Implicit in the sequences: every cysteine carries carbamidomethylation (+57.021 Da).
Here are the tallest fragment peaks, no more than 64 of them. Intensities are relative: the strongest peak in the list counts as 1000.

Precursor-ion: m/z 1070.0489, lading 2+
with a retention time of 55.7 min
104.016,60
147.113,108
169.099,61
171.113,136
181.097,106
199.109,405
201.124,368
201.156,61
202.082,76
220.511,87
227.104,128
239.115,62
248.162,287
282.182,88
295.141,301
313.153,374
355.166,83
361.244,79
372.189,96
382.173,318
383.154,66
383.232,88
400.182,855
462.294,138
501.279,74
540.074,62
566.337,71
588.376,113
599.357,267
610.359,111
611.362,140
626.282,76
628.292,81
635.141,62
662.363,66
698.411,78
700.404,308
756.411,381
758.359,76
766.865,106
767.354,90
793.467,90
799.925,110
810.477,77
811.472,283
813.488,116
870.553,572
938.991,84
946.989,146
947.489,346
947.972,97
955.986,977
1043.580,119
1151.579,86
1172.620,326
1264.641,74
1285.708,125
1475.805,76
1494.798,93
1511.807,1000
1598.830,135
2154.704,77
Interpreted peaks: y1 +K at 147.113, y2 +T at 248.162, y3 +I at 361.244, y4 +T at 462.294, y5 +H at 599.357, y6 +T at 700.404, y7 +L at 813.488, y9 +ET at 1043.580, y10 +E at 1172.620, y11 +L at 1285.708, y13 +PE at 1511.807, y13++ at 756.411, y14 +S at 1598.830, y14++ at 799.925, y17++ +PTN at 955.986, b6 at 628.292, y13-NH3 at 1494.798, y17-H2O++ at 946.989, y17-NH3++ at 947.489, a2 at 201.124, int. PT-CO at 171.113, int. PT-H2O at 181.097, int. PT at 199.109, int. NS at 202.082, int. PE at 227.104, int. TH at 239.115, int. PTN-H2O at 295.141, int. PTN at 313.153, int. PTNS at 400.182, int. PTNSPE at 626.282
Candidates, best first:
* DIPTNSPELEETLTHTITK (confidence 99%)
Modifications: none
Elemental formula: C92H151N23O35
Calculated mass: 2138.0743 Da
Mass error: +4.2 ppm
Share of listed intensity explained: 69%
Bond coverage: 13 of 18
Neutral mass: 2138.083 Da
Order not fixed by the main ion series: D1-I2, P3-N5, P7-E8, E11-T12

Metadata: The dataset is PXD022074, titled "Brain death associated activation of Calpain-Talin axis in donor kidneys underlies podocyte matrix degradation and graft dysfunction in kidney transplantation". Sample origin: Homo sapiens. Experimental condition: run type: fraction series; material: kidney cortex biopsy, pooled; fraction: gel slice 13. Proteolysis: trypsin. Recorded on Q Exactive HF.